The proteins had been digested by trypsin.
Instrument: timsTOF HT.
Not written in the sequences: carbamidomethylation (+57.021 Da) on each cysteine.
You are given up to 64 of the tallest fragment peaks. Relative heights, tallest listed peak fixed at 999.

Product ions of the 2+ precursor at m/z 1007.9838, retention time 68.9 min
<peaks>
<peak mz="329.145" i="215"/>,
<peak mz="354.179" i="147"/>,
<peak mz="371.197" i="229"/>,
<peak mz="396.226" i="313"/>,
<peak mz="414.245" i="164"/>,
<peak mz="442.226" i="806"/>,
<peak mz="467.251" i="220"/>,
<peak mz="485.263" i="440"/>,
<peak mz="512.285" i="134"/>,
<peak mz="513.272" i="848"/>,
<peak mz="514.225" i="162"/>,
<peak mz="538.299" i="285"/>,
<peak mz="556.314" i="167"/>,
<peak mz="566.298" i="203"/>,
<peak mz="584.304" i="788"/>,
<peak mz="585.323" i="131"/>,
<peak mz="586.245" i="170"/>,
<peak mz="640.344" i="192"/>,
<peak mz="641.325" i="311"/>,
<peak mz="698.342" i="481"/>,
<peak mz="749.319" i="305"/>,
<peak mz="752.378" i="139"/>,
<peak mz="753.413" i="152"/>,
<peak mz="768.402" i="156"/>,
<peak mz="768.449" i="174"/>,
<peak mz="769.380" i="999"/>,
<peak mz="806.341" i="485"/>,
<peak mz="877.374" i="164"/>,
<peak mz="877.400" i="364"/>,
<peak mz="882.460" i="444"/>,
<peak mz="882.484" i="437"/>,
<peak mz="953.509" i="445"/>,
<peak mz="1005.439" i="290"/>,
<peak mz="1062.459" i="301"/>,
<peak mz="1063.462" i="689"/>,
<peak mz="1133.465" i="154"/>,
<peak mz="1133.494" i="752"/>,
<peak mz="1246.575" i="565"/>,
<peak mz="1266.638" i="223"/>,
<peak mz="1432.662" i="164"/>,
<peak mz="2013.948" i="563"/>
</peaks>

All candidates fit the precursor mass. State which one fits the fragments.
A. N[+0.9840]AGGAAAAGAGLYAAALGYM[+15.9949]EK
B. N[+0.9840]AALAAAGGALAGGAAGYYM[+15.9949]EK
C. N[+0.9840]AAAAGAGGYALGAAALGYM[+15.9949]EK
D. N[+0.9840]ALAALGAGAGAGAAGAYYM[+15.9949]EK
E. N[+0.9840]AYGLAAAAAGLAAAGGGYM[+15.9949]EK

Choice B (N[+0.9840]AALAAAGGALAGGAAGYYM[+15.9949]EK).

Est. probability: 0.98
Peak assignments: 769.38 is b10; 513.27 is b6; 442.23 is b5; 584.30 is b7; 1133.49 is y11; 1246.58 is y12; 806.34 is y6; 698.34 is b9; 953.51 is b12; 882.46 is b11; 641.33 is b8; 749.32 is y5; 1062.46 is y10; 1005.44 is y9; 371.20 is b4; 1266.64 is b17; 566.30 is b7-H2O; 586.25 is y4; 877.37 is y7